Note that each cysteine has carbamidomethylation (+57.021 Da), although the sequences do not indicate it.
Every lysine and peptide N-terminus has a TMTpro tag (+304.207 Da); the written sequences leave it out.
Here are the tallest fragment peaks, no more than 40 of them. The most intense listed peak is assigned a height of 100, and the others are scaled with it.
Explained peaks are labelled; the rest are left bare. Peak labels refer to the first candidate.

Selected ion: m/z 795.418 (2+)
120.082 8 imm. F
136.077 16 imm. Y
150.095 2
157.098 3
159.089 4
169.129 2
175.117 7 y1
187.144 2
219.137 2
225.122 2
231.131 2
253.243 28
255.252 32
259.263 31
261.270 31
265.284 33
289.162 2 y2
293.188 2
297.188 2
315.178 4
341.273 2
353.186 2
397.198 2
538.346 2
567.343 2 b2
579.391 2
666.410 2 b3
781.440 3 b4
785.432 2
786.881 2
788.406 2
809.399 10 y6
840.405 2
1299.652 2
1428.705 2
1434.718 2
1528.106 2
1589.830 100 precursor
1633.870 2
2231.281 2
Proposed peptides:
  YVVDFLMENR (0.90)
Cleavages seen: 5 of 9
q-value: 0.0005
Measured neutral mass: 1588.821 Da

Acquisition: Derived from Cricetulus griseus. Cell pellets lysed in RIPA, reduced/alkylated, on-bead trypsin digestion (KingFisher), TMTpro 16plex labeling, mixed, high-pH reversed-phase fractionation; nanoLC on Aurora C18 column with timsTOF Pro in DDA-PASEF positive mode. Sample conditions: run type: fraction series; strain: CHO-K1 GS; material: cells; extract: tryptic peptides, high pH reversed-phase fraction; fraction: fraction 3. Digested with trypsin. For these measurements the instrument was timsTOF Pro.